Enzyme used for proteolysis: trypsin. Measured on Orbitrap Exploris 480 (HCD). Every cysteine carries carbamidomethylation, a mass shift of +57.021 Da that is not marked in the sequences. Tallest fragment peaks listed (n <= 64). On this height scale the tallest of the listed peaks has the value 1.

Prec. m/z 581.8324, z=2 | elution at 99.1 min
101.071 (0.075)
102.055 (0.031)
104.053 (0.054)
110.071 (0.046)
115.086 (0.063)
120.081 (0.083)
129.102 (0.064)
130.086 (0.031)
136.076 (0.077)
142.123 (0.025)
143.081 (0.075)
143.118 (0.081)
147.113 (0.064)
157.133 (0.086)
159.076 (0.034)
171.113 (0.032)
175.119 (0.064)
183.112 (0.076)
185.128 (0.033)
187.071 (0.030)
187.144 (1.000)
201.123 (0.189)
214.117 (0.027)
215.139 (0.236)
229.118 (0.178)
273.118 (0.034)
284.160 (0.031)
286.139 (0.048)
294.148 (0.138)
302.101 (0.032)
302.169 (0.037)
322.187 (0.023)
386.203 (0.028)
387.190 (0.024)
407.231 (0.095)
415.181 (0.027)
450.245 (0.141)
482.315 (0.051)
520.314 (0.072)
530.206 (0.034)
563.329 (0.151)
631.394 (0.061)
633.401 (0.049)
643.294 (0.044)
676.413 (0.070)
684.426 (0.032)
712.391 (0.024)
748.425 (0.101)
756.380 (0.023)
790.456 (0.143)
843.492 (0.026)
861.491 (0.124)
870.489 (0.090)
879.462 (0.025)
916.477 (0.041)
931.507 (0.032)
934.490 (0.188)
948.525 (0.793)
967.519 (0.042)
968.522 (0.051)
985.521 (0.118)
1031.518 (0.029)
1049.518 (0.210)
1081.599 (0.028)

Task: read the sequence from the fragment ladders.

Precursor: m/z 581.8324; charge: 2+; neutral mass: 1161.650 Da.

From the C-terminus, the y series, with water plus one proton (19.018) as its origin:
y1 175.119: +156.101 = R
y2 322.187: +147.068 = F
y(n) 450.245: +128.058 = tentatively Q, or A + G, order unknown
y(n) 563.329: +113.084 = L/I
y(n) 676.413: +113.084 = L/I
y(n) 790.456: +114.043 = N
y(n) 861.491: +71.035 = A
y(n) 948.525: +87.034 = S
Delta (MH+ - last y): 214.13 = tentatively L/I + T, order unknown

Starting from a proton (1.007), the b series reads from the N-terminus:
b2 215.139: +214.132 = tentatively L/I + T, order unknown
b3 302.169: +87.030 = S

From these steps alone: (214.132 Da)SANLL(128.058 Da)FR. Any L could be I.

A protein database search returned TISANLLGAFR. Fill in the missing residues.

214.132: TI, 214.132 by calculation
128.058: GA, 128.059 by calculation
The peptide's calculated mass is 1161.651 Da.

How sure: secure, 99%
Fragment assignments: 120.081 -> imm. F, 143.118 -> int. LG-CO, 159.076 -> int. SA, 171.113 -> int. LG, 175.119 -> y1, 183.112 -> int. IS-H2O, 187.144 -> a2, 201.123 -> int. IS, 215.139 -> b2, 273.118 -> int. SAN, 284.160 -> b3-H2O, 302.169 -> b3, 322.187 -> y2, 386.203 -> int. ISAN, 450.245 -> y4, 563.329 -> y5, 676.413 -> y6, 790.456 -> y7, 861.491 -> y8, 931.507 -> y9-NH3, 948.525 -> y9
Likely interfering peptide: IDGEDLLIM(ox)K, 2+, precursor 581.80. Ions: 147.113 -> y1, 229.118 -> b2, 286.139 -> b3, 294.148 -> y2, 407.231 -> y3, 415.181 -> b4, 520.314 -> y4, 530.206 -> b5, 633.401 -> y5, 643.294 -> b6, 748.425 -> y6, 756.380 -> b7, 934.490 -> y8, 1049.518 -> y9